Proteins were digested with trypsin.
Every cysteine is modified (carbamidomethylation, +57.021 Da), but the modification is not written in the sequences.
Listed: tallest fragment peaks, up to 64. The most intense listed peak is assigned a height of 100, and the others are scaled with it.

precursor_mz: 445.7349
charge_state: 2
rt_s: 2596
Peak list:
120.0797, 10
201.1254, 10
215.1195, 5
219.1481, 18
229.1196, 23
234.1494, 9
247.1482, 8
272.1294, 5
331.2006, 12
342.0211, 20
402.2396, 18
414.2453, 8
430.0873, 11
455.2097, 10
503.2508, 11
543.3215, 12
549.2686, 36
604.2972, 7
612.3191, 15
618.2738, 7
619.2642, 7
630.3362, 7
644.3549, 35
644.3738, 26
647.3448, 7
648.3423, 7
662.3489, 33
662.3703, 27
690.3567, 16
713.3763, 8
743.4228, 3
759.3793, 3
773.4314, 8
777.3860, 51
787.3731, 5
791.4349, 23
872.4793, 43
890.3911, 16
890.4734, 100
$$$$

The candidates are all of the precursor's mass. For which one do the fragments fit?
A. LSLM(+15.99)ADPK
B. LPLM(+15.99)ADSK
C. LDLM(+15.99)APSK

Pick C, LDLM(+15.99)APSK. Count of matched b and y ions: 3 for A, 2 for B and 7 for C.

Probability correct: 0.99
Identified fragments: 234.1494 [y2]; 331.2006 [y3]; 402.2396 [y4]; 549.2686 [y5]; 662.3489 [y6]; 777.3860 [y7]; 229.1196 [b2]; 644.3549 [y6-H2O]; 759.3793 [y7-H2O]; 201.1254 [a2]; 890.4734 [precursor]